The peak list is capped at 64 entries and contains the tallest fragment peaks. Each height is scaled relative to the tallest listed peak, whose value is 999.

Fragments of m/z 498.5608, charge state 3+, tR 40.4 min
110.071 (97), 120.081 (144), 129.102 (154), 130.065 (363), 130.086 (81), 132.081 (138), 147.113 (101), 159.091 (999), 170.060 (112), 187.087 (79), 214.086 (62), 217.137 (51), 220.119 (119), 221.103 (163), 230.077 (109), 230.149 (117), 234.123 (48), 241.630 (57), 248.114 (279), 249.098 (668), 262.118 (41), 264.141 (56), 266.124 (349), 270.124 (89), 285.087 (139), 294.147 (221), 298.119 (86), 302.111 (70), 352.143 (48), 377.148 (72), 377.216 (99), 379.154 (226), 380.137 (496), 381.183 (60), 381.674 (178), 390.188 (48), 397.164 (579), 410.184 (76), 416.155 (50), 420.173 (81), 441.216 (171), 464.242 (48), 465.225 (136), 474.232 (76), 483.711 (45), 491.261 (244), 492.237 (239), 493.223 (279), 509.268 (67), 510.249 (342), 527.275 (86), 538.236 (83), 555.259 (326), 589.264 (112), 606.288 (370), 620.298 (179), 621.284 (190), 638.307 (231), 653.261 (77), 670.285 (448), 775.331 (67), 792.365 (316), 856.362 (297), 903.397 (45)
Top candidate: QHMLQWDNFM(+15.99)K [firm]
Modified residues: oxidation on M10
Chemical formula: C66H96N18O18S2
Calculated mass: 1492.6591 Da
Precursor error: +1.0 ppm
Protein match: Biogenesis of lysosome-related organelles complex 1 subunit 5 (BLOC1S5, Q8TDH9)
Precursor neutral mass: 1492.661 Da
Stretches of unproven order: Q1-H2
Fragment matches: 110.071 (imm. H), 120.081 (imm. F), 129.102 (y1-H2O), 130.086 (y1-NH3), 147.113 (y1), 159.091 (imm. W), 230.077 (int. DN), 230.149 (y2-CH4SO), 234.123 (int. NF-CO), 248.114 (b2-H2O), 249.098 (b2-NH3), 262.118 (int. NF), 266.124 (b2), 294.147 (y2), 302.111 (int. WD), 377.148 (int. DNF), 377.216 (y3-CH4SO), 379.154 (b3-H2O), 380.137 (b3-NH3), 397.164 (b3), 410.184 (y9(3+)), 416.155 (int. WDN), 420.173 (y6-NH3(2+)), 441.216 (y3), 483.711 (y7-H2O(2+)), 491.261 (y4-CH4SO), 492.237 (b4-H2O), 493.223 (b4-NH3), 510.249 (b4), 538.236 (y4-NH3), 555.259 (y4), 606.288 (y5-CH4SO), 620.298 (b5-H2O), 621.284 (b5-NH3), 638.307 (b5), 653.261 (y5-NH3), 670.285 (y5), 792.365 (y6-CH4SO), 856.362 (y6)

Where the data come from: This sample is of Homo sapiens origin. Digestion protease: trypsin. Which fragmentation method? HCD.